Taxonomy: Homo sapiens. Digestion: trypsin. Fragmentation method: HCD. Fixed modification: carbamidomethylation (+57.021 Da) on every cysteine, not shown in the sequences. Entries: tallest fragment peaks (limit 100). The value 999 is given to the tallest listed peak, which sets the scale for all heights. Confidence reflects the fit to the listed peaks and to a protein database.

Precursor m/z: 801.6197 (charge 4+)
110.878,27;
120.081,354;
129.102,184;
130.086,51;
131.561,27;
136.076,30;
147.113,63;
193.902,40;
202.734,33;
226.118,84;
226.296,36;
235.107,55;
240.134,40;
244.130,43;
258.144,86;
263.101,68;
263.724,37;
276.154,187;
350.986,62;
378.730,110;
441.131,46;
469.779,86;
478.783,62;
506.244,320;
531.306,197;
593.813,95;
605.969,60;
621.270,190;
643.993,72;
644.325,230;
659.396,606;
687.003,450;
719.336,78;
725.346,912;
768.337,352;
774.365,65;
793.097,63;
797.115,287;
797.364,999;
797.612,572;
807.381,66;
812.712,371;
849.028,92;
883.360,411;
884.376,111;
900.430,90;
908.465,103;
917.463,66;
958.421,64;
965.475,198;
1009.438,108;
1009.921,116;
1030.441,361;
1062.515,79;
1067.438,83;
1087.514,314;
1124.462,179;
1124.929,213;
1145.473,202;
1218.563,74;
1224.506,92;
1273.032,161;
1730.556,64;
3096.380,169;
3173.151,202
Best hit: RLFNKPSIDDSRPMSANEDFDFDTEEK (prob. 99%)
PTMs: none
Elemental formula: C137H207N37O50S
Calculated monoisotopic mass: 3202.4513 Da
Error: -0.5 ppm
Bonds covered: 15 of 26
Protein: Putative ankyrin repeat domain-containing protein 26-like protein (ANKRD26P1, Q6NSI1)
Protein positions: 266-292
Observed mass: 3202.450 Da
Peak identities:
  120.081 Imm-F
  129.102 y1-18
  130.086 y1-17
  147.113 y1
  235.107 internal-DF-28
  258.144 y2-18
  263.101 internal-DF
  276.154 y2
  378.730 b6^2
  469.779 b8-18^2
  478.783 b8^2
  506.244 y4
  531.306 b4
  593.813 b10^2
  605.969 b16^3
  621.270 y5
  643.993 b17^3
  659.396 b5
  687.003 b18^3
  725.346 b19^3
  768.337 y6
  774.365 b20^3
  797.115 precursor-18^4
  797.364 precursor-17^4
  797.612 precursor-17^4 13C
  812.712 b21^3
  849.028 y22^3
  883.360 y7
  908.465 b16^2
  965.475 b17^2
  1009.438 y17^2
  1030.441 y8
  1087.514 b19^2
  1124.462 y19^2
  1145.473 y9
  1218.563 b21^2
  1224.506 y21^2
  1273.032 y22^2